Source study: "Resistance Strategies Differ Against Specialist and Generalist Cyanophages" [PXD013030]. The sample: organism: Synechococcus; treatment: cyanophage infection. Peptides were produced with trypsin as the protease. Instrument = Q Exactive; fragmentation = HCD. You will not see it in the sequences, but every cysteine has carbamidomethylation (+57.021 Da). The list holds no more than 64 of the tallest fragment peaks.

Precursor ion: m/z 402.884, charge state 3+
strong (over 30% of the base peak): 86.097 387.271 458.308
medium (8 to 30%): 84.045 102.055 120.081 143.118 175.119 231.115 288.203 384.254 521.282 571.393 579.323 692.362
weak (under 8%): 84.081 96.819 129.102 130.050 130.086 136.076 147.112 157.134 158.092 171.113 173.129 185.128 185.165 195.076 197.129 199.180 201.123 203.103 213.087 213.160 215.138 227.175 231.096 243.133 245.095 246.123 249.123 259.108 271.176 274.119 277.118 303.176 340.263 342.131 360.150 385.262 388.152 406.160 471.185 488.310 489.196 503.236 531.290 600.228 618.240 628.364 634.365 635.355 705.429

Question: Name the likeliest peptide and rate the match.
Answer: EFETELAVIR
Est. probability: 99%

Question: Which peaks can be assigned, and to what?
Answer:
175.12,y1
288.20,y2
387.27,y3
458.31,y4
571.39,y5
277.12,b2
406.16,b3
158.09,y1-17
271.18,y2-17
259.11,b2-18
388.15,b3-18
489.20,b4-18
618.24,b5-18
102.06,a1
249.12,a2
143.12,internal AV-28
157.13,internal LA-28
171.11,internal AV
185.13,internal LA
185.17,internal VI-28
203.10,internal ET-28
213.09,internal ET-18
213.16,internal VI
215.14,internal EL-28
231.10,internal ET
243.13,internal EL
84.05,imm(E-18)
86.10,imm(L/I)
120.08,imm(F)

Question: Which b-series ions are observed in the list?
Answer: b2 and b3.